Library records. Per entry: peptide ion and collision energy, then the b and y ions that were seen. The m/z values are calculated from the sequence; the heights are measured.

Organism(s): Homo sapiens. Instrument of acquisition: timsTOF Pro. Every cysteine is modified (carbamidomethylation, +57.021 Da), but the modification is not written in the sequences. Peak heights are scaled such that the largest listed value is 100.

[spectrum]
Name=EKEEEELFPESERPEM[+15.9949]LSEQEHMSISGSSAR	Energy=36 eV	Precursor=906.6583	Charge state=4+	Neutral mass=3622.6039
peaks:
516.748 = 32 <y10(2+)>
764.390 = 44 <y8>
774.315 = 43 <b6>
865.399 = 83 <b14(2+)>
887.399 = 100 <b7>

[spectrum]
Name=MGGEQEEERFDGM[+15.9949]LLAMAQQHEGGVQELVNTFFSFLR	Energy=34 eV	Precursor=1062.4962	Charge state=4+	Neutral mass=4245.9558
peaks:
288.203 = 57 <y2>
522.303 = 98 <y4>
669.372 = 97 <y5>
756.790 = 83 <b13(2+)>
816.440 = 54 <y6>
917.488 = 54 <y7>
1031.531 = 73 <y8>
1054.532 = 9 <y18(2+)>
1118.561 = 100 <y19(2+)>
1130.599 = 8 <y9>
1372.726 = 52 <y11>

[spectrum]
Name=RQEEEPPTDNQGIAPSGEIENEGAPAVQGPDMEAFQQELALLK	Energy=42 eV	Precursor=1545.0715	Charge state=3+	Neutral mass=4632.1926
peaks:
260.197 = 100 <y2>
543.252 = 29 <b4>
672.295 = 37 <b5>
769.348 = 41 <b6>
967.448 = 22 <b8>
1043.038 = 56 <y19(2+)>
1089.630 = 45 <y9>
1171.589 = 62 <y22(2+)>
1196.518 = 27 <b10>
1381.598 = 8 <b12>

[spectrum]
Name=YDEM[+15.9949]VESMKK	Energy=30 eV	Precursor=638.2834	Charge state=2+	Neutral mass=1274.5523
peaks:
279.098 = 67 <b2>
406.248 = 26 <y3>
408.140 = 72 <b3>
493.280 = 57 <y4>
555.176 = 58 <b4>
622.323 = 40 <y5>
654.244 = 79 <b5>
721.391 = 22 <y6>
868.427 = 100 <y7>
997.469 = 38 <y8>

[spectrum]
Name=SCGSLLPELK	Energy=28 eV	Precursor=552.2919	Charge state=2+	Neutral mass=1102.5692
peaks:
248.070 = 35 <b2>
260.197 = 23 <y2>
389.239 = 41 <y3>
486.292 = 100 <y4>
505.208 = 30 <b5>
599.376 = 10 <y5>
618.292 = 27 <b6>
712.460 = 22 <y6>
799.492 = 34 <y7>
856.514 = 12 <y8>
957.471 = 12 <b9>

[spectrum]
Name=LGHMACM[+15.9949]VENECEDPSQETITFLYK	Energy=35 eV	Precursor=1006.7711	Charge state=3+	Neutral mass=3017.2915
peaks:
310.176 = 91 <y2>
423.260 = 52 <y3>
570.329 = 53 <y4>
644.760 = 72 <b11(2+)>
663.851 = 60 <y11(2+)>
671.376 = 40 <y5>
721.364 = 55 <y12(2+)>
724.775 = 65 <b12(2+)>
784.460 = 56 <y6>
789.296 = 58 <b13(2+)>
817.315 = 100 <b7>
846.810 = 71 <b14(2+)>
865.901 = 88 <y14(2+)>
885.508 = 32 <y7>
916.384 = 37 <b8>
930.422 = 67 <y15(2+)>
1014.551 = 61 <y8>
1045.426 = 63 <b9>
1159.469 = 32 <b10>
1174.469 = 27 <b20(2+)>
1224.992 = 52 <b21(2+)>
1326.694 = 22 <y11>
1441.721 = 22 <y12>

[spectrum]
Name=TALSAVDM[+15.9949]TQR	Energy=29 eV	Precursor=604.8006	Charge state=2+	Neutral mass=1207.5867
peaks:
286.176 = 56 <b3>
373.208 = 100 <b4>
404.225 = 58 <y3>
551.261 = 56 <y4>
666.288 = 7 <y5>
765.356 = 83 <y6>
836.393 = 57 <y7>
923.425 = 54 <y8>
1036.509 = 47 <y9>

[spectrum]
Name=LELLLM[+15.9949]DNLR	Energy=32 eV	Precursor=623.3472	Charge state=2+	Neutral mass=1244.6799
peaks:
243.134 = 100 <b2>
356.218 = 35 <b3>
402.246 = 17 <y3>
469.302 = 41 <b4>
517.273 = 25 <y4>
582.386 = 35 <b5>
664.308 = 25 <y5>
777.392 = 47 <y6>
890.476 = 32 <y7>
958.491 = 18 <b8>
1003.560 = 37 <y8>

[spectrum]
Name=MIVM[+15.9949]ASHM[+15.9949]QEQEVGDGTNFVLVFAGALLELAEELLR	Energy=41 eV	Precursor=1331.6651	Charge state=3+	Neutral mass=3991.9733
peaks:
401.287 = 68 <y3>
530.330 = 50 <y4>
659.372 = 29 <y5>
730.409 = 15 <y6>
843.493 = 69 <y7>
972.536 = 86 <y8>
1085.620 = 29 <y9>
1198.704 = 100 <y10>
1225.063 = 33 <b22(2+)>
1269.741 = 39 <y11>
1298.598 = 42 <b23(2+)>
1334.116 = 50 <b24(2+)>
1544.868 = 36 <y14>